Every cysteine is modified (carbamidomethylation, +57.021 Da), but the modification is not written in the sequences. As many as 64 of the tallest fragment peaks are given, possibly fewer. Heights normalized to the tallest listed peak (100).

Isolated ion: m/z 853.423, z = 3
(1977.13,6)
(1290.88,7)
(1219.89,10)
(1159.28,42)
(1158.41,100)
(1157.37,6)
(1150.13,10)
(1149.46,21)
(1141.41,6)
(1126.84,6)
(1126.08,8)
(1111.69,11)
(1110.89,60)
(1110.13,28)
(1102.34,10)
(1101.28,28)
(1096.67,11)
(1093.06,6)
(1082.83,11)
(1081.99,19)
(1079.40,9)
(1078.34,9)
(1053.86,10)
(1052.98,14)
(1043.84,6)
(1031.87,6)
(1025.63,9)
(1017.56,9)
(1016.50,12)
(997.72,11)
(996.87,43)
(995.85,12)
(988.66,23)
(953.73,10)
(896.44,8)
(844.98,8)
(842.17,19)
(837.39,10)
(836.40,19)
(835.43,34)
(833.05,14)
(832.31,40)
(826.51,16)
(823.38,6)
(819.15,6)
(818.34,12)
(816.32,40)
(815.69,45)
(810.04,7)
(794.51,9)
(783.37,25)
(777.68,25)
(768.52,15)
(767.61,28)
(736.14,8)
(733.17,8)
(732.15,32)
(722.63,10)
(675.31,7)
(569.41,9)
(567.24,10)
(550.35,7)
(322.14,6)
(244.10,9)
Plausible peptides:
- NPQGGISNQEAPIHVSNVM(+15.99)PLDPK	very high
Modified residues: oxidation on M19; Monoisotopic mass: 2557.2595 Da; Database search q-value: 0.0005; Measured neutral mass: 2557.247 Da; Termini: one end was not made by the enzyme; Order not shown by the fragments: N1-P2, S7-Q9, P12-H14, S16-M19, P20-D22, P23-K24
Annotation: [(244.10, "y2"), (322.14, "b3-H2O"), (550.35, "b6-NH3"), (567.24, "b6"), (569.41, "y5"), (722.63, "b14^2"), (732.15, "y13^2"), (767.61, "y14^2"), (783.37, "y22^3"), (815.69, "b16^2 or y23^3"), (832.31, "y15^2"), (896.44, "b9"), (995.85, "b19^2"), (996.87, "y18^2"), (1016.50, "y9"), (1017.56, "y9+i"), (1025.63, "b10"), (1052.98, "y19^2"), (1078.34, "b11-H2O"), (1079.40, "b11-NH3"), (1081.99, "y20^2"), (1096.67, "b11"), (1110.13, "y21^2"), (1149.46, "b22-H2O^2 or b22-NH3^2"), (1158.41, "b22^2")]

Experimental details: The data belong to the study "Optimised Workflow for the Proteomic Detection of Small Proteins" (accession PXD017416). Sample source (organism): Bacillus subtilis subsp. subtilis str. 168. Recorded for this sample: strain: 168 trp+; material: cells (intracellular proteins); extract: Lys-C digest; method: LTQ Orbitrap Elite, CID. Fragmentation method: CID. Fragment m/z values are accurate only to about 0.5.